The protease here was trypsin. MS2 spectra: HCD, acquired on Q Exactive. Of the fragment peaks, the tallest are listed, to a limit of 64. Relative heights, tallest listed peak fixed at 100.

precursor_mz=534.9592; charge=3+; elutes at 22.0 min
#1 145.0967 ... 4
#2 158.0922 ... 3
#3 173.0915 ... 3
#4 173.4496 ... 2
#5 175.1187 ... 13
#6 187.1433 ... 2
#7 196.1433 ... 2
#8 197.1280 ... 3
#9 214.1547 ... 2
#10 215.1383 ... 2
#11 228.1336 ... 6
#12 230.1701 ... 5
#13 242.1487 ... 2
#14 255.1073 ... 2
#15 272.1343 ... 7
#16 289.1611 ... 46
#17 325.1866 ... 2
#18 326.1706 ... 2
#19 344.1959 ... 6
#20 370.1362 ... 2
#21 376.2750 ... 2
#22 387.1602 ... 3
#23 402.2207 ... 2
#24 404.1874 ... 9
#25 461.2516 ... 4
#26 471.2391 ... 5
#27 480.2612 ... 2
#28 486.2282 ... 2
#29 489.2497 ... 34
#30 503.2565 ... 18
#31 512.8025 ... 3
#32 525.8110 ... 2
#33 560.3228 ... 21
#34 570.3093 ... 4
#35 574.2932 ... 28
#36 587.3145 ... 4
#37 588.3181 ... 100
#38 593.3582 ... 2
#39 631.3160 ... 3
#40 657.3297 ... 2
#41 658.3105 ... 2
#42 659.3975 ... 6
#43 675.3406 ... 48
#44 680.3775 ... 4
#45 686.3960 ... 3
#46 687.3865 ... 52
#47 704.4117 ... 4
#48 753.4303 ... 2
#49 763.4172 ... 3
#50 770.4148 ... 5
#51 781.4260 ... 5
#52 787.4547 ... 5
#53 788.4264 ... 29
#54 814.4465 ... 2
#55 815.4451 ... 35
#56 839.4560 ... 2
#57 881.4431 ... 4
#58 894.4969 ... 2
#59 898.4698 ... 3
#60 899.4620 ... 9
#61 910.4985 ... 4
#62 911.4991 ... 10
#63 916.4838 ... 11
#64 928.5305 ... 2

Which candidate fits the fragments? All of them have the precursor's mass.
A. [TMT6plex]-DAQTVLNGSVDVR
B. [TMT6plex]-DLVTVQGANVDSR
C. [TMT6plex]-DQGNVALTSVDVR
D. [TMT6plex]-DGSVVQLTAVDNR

D, peptide [TMT6plex]-DGSVVQLTAVDNR.

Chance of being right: 99%
Peak identities:
145.0967: TA-CO internal
158.0922: y1-NH3
173.0915: TA internal
175.1187: y1
187.1433: LT-CO internal
197.1280: LT-H2O internal
214.1547: QL-CO internal
215.1383: LT internal
228.1336: VQ internal
230.1701: cleaved tag
242.1487: QL internal
272.1343: y2-NH3
289.1611: y2
387.1602: y3-NH3
402.2207: b2
404.1874: y3
461.2516: a3
471.2391: b3-H2O
486.2282: y4-NH3
489.2497: b3
503.2565: y4
560.3228: a4
570.3093: b4-H2O
574.2932: y5
588.3181: b4
657.3297: y6-H2O
658.3105: y6-NH3
675.3406: y6
687.3865: b5
770.4148: y7-H2O
787.4547: a6
788.4264: y7
815.4451: b6
898.4698: y8-H2O
899.4620: y8-NH3
911.4991: b7-NH3
916.4838: y8
928.5305: b7